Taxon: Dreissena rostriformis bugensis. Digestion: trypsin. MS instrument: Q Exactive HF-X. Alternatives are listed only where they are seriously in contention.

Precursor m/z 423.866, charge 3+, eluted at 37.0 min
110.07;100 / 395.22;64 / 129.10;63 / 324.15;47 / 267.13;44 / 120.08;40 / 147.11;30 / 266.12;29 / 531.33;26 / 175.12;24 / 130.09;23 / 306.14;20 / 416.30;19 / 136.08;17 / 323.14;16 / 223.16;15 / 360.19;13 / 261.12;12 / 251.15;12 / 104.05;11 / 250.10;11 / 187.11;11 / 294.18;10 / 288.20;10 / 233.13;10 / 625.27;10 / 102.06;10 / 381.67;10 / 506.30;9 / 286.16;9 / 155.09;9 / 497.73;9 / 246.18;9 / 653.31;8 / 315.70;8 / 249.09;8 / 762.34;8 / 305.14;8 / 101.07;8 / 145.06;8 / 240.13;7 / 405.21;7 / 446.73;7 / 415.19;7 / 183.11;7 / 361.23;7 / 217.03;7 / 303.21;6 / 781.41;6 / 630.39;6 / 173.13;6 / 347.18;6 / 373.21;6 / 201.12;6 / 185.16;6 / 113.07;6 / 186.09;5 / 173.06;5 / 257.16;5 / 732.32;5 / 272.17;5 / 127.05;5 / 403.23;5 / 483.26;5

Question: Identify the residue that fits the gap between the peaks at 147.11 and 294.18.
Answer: Between the peaks lies a gap of 147.07, matching phenylalanine (F), for which the residue mass is 147.07.

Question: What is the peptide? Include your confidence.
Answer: DGGMQKTEEFK, probability 0.99

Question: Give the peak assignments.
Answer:
101.07	imm. Q
102.06	imm. E
104.05	imm. M
120.08	imm. F
129.10	y1-H2O
130.09	y1-NH3
145.06	a2
147.11	y1
173.06	b2
294.18	y2
405.21	y3-H2O
446.73	y7-NH3++
653.31	y5
781.41	y6

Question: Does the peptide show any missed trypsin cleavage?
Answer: Total missed: 1 (after K6).